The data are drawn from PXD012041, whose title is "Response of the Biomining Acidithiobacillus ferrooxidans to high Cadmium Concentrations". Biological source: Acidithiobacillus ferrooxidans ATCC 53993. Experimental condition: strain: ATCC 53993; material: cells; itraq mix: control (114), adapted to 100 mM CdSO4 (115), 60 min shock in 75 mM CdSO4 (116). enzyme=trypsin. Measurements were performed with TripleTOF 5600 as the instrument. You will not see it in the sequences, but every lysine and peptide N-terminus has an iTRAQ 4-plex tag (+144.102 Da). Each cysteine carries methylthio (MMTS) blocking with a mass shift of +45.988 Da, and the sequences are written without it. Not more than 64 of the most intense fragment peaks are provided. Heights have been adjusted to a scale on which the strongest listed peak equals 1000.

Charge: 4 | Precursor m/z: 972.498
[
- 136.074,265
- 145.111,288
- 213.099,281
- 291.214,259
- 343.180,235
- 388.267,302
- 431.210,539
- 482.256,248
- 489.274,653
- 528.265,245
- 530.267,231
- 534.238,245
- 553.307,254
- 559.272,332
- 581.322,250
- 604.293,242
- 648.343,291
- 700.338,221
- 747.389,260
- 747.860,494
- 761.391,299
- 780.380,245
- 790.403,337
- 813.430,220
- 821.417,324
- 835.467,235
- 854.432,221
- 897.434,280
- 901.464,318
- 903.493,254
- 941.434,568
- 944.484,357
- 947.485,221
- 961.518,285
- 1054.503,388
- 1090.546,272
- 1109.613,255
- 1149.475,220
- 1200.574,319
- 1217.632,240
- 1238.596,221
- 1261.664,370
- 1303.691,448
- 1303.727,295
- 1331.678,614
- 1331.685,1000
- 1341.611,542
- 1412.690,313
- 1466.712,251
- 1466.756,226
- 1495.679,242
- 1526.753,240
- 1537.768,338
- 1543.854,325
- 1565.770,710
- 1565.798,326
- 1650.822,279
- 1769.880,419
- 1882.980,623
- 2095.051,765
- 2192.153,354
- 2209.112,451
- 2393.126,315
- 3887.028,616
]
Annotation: y4 489.274 | y5 604.293 | y13^2+ 821.417 | y14 1769.880 | y15 1882.980 | y17 2095.051 | y18 2209.112 | b8 1090.546 | b11 1331.685 | b12^2+ 747.860 | b13 1565.770 | y10-17 1341.611 | y11-17 1412.690 | b7-17 944.484 | a13 1537.768 | immonium Y 136.074
Leading candidate: GNDQVRFELGAYALNPDIQVIAPWREWDLNSR (confidence 85%)
Mods: only the fixed ones
Chemical formula: C172[13C]3H264N49[15N]O51
Source protein: Argininosuccinate synthase (argG, A0A2W1KJF1)
Location: 121-152
Protein's organism: Acidithiobacillus ferrooxidans
Observed mass: 3885.963 Da
Order not shown by the fragments: G1-E8, L9-A11, P16-D17, V20-W27, L29-R32